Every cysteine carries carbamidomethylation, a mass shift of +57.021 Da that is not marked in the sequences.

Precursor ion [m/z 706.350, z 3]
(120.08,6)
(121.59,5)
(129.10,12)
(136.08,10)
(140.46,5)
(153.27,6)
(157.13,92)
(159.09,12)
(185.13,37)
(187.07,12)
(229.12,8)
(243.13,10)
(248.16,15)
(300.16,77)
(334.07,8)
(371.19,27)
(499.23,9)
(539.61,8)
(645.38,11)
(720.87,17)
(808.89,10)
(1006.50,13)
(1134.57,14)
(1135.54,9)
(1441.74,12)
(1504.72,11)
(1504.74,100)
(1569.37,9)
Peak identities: 157.13 (a2), 300.16 (b3), 185.13 (b2), 371.19 (b4), 248.16 (y2), 1134.57 (y9), 1006.50 (y8), 159.09 (W immonium), 187.07 (internal DA), 129.10 (y1-H2O), 645.38 (y5), 1504.72 (y12), 243.13 (internal IE), 808.89 (y13-NH3^2+), 499.23 (internal PSWQ), 229.12 (internal LD), 120.08 (F immonium)
Likeliest peptide: ALDAIEPSWQVM(+15.99)DHFLTK - highly likely
PTMs: oxidation on M12
Elemental formula: C96H145N23O29S
Explained intensity: 67%
Backbone bonds with an ion: 8 of 17
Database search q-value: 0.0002
Organism: Trichoplusia ni
Precursor neutral mass: 2116.028 Da
Order taken from the database: A1-L2, I5-E6, P7-W9, V11-D13, H14-L16, T17-K18

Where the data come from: Organisms in this study: Spodoptera frugiperda and Trichoplusia ni. The digesting enzyme was trypsin. The software merged each recognised isotope cluster into one peak at charge 1.